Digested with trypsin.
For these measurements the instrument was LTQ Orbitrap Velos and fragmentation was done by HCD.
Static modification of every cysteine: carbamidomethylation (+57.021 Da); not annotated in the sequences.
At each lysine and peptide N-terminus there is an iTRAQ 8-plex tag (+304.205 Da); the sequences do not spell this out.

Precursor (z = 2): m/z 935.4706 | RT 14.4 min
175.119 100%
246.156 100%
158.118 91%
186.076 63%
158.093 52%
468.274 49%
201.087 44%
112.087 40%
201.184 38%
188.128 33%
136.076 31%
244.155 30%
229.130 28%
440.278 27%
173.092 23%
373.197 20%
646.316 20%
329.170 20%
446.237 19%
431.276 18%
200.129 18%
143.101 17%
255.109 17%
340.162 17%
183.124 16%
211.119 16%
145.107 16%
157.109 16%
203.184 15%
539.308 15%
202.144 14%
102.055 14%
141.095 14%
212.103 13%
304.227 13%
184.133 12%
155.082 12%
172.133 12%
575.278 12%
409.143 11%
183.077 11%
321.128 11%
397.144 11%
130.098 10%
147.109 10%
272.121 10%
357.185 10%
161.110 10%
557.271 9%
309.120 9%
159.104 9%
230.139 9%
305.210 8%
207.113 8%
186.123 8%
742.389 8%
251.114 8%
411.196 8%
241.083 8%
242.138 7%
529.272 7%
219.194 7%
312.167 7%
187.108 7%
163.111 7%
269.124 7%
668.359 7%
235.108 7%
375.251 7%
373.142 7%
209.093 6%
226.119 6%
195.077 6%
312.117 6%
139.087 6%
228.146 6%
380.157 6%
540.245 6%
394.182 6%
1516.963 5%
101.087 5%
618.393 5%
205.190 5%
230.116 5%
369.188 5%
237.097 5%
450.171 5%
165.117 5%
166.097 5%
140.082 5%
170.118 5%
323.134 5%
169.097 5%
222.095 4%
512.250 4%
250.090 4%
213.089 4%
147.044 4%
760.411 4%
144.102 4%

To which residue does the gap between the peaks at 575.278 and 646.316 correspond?
Delta = 71.038; match: alanine (A) (residue mass 71.037).

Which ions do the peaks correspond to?
175.12 [y1+]; 246.16 [y2+]; 446.24 [y4+]; 575.28 [y5+]; 646.32 [y6+]; 468.27 [b1+]; 539.31 [b2+]; 668.36 [b3+]; 157.11 [y1-H2O+]; 158.09 [y1-NH3+]; 228.15 [y2-H2O+]; 229.13 [y2-NH3+]; 357.19 [y3-H2O+]; 557.27 [y5-H2O+]; 440.28 [a1+]; 272.12 [int AEA]; 102.06 [imm(E)]; 112.09 [imm(R-NH3)]; 136.08 [imm(Y)]; 305.21 [cleaved tag]

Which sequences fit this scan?
1. YAEERDRAEAEAR, 99%

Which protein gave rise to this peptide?
Myosin-10 (Myh10, Q9JLT0, Rattus norvegicus), residues 1467 to 1479; the same sequence is also encoded elsewhere (other genes: 1).